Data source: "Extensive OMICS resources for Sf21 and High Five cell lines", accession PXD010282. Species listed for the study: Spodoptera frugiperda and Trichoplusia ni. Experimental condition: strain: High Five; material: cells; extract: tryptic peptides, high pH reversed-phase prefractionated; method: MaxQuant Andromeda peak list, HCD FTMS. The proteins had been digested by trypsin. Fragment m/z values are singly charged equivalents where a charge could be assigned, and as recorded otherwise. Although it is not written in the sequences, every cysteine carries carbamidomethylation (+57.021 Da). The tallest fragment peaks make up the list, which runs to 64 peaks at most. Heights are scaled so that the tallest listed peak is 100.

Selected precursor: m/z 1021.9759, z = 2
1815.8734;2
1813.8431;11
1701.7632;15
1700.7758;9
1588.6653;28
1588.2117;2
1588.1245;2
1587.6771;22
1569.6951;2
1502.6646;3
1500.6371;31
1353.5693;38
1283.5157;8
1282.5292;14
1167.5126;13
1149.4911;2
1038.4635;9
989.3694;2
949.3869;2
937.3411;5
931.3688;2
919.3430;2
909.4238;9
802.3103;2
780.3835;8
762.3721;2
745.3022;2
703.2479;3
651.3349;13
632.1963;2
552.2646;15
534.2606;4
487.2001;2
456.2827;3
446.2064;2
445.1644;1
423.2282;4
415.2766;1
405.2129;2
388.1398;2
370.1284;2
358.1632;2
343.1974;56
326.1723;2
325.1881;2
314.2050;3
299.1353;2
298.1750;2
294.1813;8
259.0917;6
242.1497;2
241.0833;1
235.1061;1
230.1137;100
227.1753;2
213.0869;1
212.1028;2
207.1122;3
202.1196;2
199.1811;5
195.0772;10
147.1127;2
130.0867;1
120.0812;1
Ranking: {"TQLLSFADEEEEVEEFK": "almost certain"}
PTMs: none; Theoretical neutral mass: 2041.9368 Da; Error: +0.2 ppm; Protein: PAX3- and PAX7-binding protein 1-like (LOC113493050, A0A7E5VEB0); Residues: 48-64; Order not fixed by the main ion series: T1-Q2
Annotation:
120.08,imm(F)
130.09,y1-17
147.11,y1
199.18,int LL-28
202.12,a2
207.11,int SF-28
212.10,b2-18
213.09,b2-17
227.18,int LL
230.11,b2
235.11,int SF
241.08,int EE-18
242.15,int QL
259.09,int EE
294.18,y2
314.21,int LLS
325.19,b3-18
326.17,b3-17
343.20,b3
358.16,int EEV
405.21,y3-18
423.23,y3
456.28,b4
487.20,int EEEV
534.26,y4-18
552.26,y4
651.33,y5
762.37,y6-18
780.38,y6
909.42,y7
1038.46,y8
1149.49,y9-18
1167.51,y9
1282.53,y10
1353.57,y11
1500.64,y12
1587.68,y13
1700.78,y14
1813.84,y15